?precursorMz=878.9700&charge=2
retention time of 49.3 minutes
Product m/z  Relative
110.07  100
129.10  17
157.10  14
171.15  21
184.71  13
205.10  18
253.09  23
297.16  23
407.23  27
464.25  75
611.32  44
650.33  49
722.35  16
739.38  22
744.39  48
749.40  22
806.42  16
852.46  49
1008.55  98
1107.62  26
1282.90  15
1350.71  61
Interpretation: [+43.0058]-LLHDQVGVIQFGPYK (high)
PTMs: carbamylation on the N-terminus; Calculated monoisotopic mass: 1755.9308 Da; Share of listed intensity explained: 91%; Bonds covered: 10 of 14; Taxon: Mus musculus; Residues whose order the peaks leave open: H3-Q5, P13-K15
Matched peaks: 110.07 (immonium H), 129.10 (a1), 157.10 (b1), 205.10 (internal-FG), 253.09 (internal-HD), 407.23 (y3), 464.25 (y4), 611.32 (y5), 650.33 (b5), 722.35 (y6-NH3), 739.38 (y6), 744.39 (y13(2+)), 749.40 (b6), 806.42 (b7), 852.46 (y7), 1008.55 (y9), 1107.62 (y10), 1350.71 (b12)

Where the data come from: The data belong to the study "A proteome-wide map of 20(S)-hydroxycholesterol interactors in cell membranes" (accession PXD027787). This one is from Mus musculus. Recorded for this sample: strain: NIH3T3; material: cell lysate; extract: biotinylated 20(S)-hydroxycholesterol probe pulldown. enzyme=trypsin. Acquired with HCD fragmentation.